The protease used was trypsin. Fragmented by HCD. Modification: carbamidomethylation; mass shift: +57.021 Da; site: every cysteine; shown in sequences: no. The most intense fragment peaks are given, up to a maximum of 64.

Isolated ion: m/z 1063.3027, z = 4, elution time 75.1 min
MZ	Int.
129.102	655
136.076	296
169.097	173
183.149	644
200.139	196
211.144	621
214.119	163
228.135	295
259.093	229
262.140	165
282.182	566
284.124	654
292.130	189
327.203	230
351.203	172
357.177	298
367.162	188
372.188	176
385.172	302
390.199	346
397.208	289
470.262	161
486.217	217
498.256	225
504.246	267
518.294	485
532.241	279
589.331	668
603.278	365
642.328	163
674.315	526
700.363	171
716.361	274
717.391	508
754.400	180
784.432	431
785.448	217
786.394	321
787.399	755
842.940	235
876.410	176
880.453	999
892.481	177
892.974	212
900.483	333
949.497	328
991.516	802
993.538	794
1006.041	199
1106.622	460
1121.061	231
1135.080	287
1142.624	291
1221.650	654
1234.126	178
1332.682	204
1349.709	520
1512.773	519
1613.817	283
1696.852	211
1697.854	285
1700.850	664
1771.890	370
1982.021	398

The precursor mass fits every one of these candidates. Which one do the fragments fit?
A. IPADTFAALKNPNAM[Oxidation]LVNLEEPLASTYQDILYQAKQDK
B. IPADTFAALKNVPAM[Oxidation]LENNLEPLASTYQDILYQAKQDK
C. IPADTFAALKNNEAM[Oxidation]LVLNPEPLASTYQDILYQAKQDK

A, sequence IPADTFAALKNPNAM[Oxidation]LVNLEEPLASTYQDILYQAKQDK.

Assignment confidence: 0.99
Fragment matches: 262.140 -> y2 | 390.199 -> y3 | 518.294 -> y4 | 589.331 -> y5 | 717.391 -> y6 | 880.453 -> y7 | 993.538 -> y8 | 1106.622 -> y9 | 1221.650 -> y10 | 1349.709 -> y11 | 1512.773 -> y12 | 1613.817 -> y13 | 1700.850 -> y14 | 1771.890 -> y15 | 1982.021 -> y17 | 991.516 -> y17++ | 1234.126 -> y21++ | 211.144 -> b2 | 282.182 -> b3 | 397.208 -> b4 | 498.256 -> b5 | 716.361 -> b7 | 787.399 -> b8 | 900.483 -> b9 | 1142.624 -> b11 | 786.394 -> b15++ | 842.940 -> b16++ | 892.481 -> b17++ | 949.497 -> b18++ | 1006.041 -> b19++ | 1135.080 -> b21++ | 129.102 -> y1-H2O | 372.188 -> y3-H2O | 700.363 -> y6-NH3 | 1332.682 -> y11-NH3 | 183.149 -> a2 | 470.262 -> a5 | 169.097 -> internal-PA | 200.139 -> internal-AK | 214.119 -> internal-VN | 228.135 -> internal-NL | 259.093 -> internal-EE | 284.124 -> internal-PAD | 292.130 -> internal-YQ | 327.203 -> internal-LVN | 357.177 -> internal-NLE | 385.172 -> internal-PADT | 486.217 -> internal-NLEE | 532.241 -> internal-PADTF | 603.278 -> internal-PADTFA | 642.328 -> internal-PNAM[Oxidation]LV | 136.076 -> imm. Y